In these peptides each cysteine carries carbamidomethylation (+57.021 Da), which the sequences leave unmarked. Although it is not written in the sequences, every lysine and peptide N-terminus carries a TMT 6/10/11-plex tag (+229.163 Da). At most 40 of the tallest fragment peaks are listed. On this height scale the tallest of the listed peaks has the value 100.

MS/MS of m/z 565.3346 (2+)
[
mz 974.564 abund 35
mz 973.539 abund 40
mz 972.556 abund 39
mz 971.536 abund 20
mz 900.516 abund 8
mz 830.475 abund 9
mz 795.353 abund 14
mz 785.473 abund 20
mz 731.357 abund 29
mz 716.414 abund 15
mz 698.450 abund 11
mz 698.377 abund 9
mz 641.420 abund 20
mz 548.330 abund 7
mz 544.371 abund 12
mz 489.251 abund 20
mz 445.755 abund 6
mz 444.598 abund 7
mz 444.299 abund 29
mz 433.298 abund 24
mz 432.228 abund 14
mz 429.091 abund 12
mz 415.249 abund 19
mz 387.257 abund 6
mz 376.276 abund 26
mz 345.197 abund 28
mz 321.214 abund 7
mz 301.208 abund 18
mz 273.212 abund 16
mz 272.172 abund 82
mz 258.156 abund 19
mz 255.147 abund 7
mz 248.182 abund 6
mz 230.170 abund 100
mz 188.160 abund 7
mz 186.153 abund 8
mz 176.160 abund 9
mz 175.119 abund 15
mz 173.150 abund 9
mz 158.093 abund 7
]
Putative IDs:
1. DSGPPAK (confident)
Molecular formula: C44[13C]8H86N10[15N]2O15 | Precursor mass error: +0.2 ppm | Precursor neutral mass: 1128.655 Da | Residues the ladder does not order: P5-A6
Fragment ions:
mz,ion
376.276,y1
544.371,y3
641.420,y4
321.214,y4++
785.473,y6
345.197,b1
432.228,b2
489.251,b3
230.170,tag ion

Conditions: Sample from Rattus norvegicus. The protease used was trypsin. Run on LTQ Orbitrap Elite.